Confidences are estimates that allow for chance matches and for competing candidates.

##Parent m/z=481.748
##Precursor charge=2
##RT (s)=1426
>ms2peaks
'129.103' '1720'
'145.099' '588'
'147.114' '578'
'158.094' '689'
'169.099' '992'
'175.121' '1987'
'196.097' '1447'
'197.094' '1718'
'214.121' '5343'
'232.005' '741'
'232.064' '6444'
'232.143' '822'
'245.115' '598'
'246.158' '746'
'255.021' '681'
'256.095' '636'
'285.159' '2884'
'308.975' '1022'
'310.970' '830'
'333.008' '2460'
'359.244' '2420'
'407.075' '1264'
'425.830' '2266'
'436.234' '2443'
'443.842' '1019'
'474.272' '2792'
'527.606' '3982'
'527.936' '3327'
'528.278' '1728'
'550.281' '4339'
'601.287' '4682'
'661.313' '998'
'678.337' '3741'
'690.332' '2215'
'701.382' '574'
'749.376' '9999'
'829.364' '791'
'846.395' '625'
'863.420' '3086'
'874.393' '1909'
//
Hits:
* VNAQNGFGR	almost certain
Modified residues: none
Molecular formula: C40H63N15O13
Calculated monoisotopic mass: 961.4730 Da
Backbone bonds with an ion: 7 of 8
Protein match: Cyclin-dependent kinase 4 inhibitor C (CDKN2C, P42773)
Position in protein: 31-39
Observed mass: 961.481 Da
Matched peaks:
mz,ion
749.376,y7
214.121,b2
550.281,y5
678.337,y6
863.420,y8
285.159,b3
436.234,y4
175.121,y1
197.094,b2-NH3
661.313,y6-NH3
232.143,y2
158.094,y1-NH3
846.395,y8-NH3

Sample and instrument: Species: Homo sapiens. Fragmentation technique: HCD.